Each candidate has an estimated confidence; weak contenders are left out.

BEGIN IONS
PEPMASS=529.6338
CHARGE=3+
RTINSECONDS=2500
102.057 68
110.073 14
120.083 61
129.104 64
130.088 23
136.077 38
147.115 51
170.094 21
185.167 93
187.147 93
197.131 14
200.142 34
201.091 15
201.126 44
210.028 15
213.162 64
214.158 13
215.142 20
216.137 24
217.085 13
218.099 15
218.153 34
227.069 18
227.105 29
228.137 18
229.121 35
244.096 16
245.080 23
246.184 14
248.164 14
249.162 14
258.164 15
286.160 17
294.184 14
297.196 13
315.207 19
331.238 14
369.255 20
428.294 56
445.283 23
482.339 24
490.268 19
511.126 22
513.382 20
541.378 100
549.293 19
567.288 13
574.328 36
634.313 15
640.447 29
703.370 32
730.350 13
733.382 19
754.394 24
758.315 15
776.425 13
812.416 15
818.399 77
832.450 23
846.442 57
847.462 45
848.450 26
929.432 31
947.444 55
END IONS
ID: SKVLIVEDEENLAK, 99%
Modifications: none | Elemental formula: C69H119N17O25 | Calculated monoisotopic mass: 1585.8563 Da | Precursor error: +14.6 ppm | Backbone bonds with an ion: 12 of 13 | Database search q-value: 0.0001 | Protein: Response regulator transcription factor (KII88_01645, A0AB35FXG9) | Location: 2-15 | Taxon: Leuconostoc gelidum
Annotated peaks: 102.057 -> E immonium | 129.104 -> y1-H2O | 130.088 -> y1-NH3 | 147.115 -> y1 | 200.142 -> y2-H2O | 201.126 -> y2-NH3 | 216.137 -> b2 | 218.153 -> y2 | 297.196 -> b3-H2O | 315.207 -> b3 | 331.238 -> y3 | 428.294 -> b4 | 445.283 -> y4 | 513.382 -> a5 | 541.378 -> b5 | 574.328 -> y5 | 640.447 -> b6 | 703.370 -> y6 | 818.399 -> y7 | 929.432 -> y8-H2O | 947.444 -> y8

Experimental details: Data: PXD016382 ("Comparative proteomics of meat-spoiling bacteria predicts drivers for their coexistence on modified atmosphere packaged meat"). Sample conditions: material: bacterial cells; medium: meat simulation medium; time: exponential growth phase. The peptides come from proteins digested with trypsin. Acquired on Q Exactive HF-X with HCD.